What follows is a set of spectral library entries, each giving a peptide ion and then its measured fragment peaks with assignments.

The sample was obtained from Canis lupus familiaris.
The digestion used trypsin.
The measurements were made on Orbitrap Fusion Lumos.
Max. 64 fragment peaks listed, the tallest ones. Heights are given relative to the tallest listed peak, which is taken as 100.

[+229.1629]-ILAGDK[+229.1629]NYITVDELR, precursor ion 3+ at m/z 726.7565
136.076 : 4 [immonium Y],
156.113 : 5,
158.092 : 9 [y1-NH3],
173.150 : 9,
175.119 : 50 [y1],
186.153 : 9,
230.171 : 100 [intact tag],
245.077 : 5 [int. DE],
271.177 : 9 [y2-NH3],
288.203 : 77 [y2],
315.260 : 37 [a1],
316.151 : 5 [int. TVD],
343.255 : 47 [b1],
399.235 : 6 [y3-H2O],
417.246 : 61 [y3],
428.346 : 4 [a2],
456.339 : 28 [b2],
527.377 : 14 [b3],
532.274 : 8 [y4],
584.397 : 4 [b4],
631.343 : 6 [y5],
699.425 : 36 [b5],
732.391 : 20 [y6],
810.502 : 5,
845.472 : 8 [y7],
932.539 : 7,
991.540 : 5,
1008.537 : 8 [y8],
1012.073 : 44,
1023.544 : 5,
1056.685 : 7 [b6],
1063.607 : 5,
1122.583 : 6 [y9],
1142.734 : 5 [a7],
1170.728 : 25 [b7],
1179.675 : 6,
1305.796 : 25 [a8],
1307.685 : 8,
1324.723 : 10,
1333.792 : 33 [b8],
1388.841 : 6,
1418.879 : 9 [a9],
1446.874 : 25 [b9],
1452.805 : 15,
1479.838 : 30 [y10],
1497.763 : 4,
1503.922 : 4,
1529.915 : 11 [b10-H2O],
1547.924 : 17 [b10],
1568.811 : 7,
1606.883 : 5,
1647.003 : 4 [b11],
1651.887 : 13 [y12],
1722.928 : 13 [y13],
1762.019 : 29 [b12],
1836.009 : 27 [y14],
1850.995 : 4,
1868.020 : 9,
1891.063 : 13 [b13],
1949.096 : 10,
2005.136 : 5,
2021.128 : 13,
2024.142 : 91,
2161.243 : 8
Match probability: 99%

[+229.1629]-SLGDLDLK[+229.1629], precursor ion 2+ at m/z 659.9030
101.344 : 4,
101.641 : 4,
103.570 : 4,
106.958 : 4,
110.071 : 11,
120.309 : 5,
124.751 : 5,
131.937 : 5,
135.009 : 6,
136.425 : 6,
136.594 : 6,
144.990 : 6,
157.185 : 6,
173.150 : 7,
175.119 : 9,
176.160 : 8,
198.076 : 9,
205.451 : 7,
230.170 : 99 [intact tag],
231.330 : 7,
248.180 : 8,
252.799 : 7,
288.766 : 7,
289.207 : 12 [a1],
309.145 : 10,
317.202 : 29 [b1],
358.227 : 9,
360.004 : 7,
376.276 : 56 [y1],
402.291 : 13 [a2],
430.286 : 22 [b2],
477.326 : 15,
487.308 : 15 [b3],
489.361 : 87 [y2],
559.054 : 7,
602.336 : 70 [b4],
612.054 : 8,
620.309 : 9,
650.901 : 9 [prec-H2O^2+],
672.589 : 8,
717.472 : 29 [y4],
784.478 : 9,
830.449 : 100 [b6],
833.472 : 8,
889.521 : 17 [y6],
943.537 : 11 [b7],
961.549 : 12,
1002.603 : 17 [y7],
1034.494 : 9,
1089.639 : 26,
1143.653 : 11,
1146.669 : 9,
1160.681 : 34,
1163.684 : 36
Match probability: 99%